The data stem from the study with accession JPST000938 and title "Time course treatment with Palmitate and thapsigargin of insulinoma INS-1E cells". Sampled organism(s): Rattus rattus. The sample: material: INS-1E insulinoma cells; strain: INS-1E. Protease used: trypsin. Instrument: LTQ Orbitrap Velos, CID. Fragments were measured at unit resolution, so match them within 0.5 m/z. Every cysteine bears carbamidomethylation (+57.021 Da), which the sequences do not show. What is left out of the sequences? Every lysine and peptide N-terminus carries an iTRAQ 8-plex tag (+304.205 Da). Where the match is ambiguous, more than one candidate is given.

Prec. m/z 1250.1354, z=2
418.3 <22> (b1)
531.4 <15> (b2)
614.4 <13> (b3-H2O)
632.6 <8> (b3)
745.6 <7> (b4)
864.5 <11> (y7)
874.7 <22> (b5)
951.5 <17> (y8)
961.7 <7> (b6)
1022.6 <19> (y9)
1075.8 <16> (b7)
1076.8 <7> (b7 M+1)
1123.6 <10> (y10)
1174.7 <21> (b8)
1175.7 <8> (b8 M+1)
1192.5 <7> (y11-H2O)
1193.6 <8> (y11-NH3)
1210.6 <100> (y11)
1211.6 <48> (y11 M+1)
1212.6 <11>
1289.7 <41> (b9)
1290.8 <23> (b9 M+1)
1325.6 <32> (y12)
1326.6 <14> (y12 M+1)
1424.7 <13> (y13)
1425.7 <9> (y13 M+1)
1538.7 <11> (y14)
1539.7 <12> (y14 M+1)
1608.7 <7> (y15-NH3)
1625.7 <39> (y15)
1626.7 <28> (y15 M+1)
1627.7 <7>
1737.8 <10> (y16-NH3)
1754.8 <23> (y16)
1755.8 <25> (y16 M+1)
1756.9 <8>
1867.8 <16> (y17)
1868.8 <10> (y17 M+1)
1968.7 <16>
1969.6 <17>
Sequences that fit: {"ILTLESNVDSTASSSCQINR": "high"}
Modified residues: only the fixed ones
Chemical formula: C95[13C]7H175N30[15N]O39S
Calculated mass: 2498.2589 Da
Precursor error: -1.1 ppm
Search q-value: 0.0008
Protein: Striatin (Strn, P70483)
Location: 650-669
Stretches of unproven order: S14-R20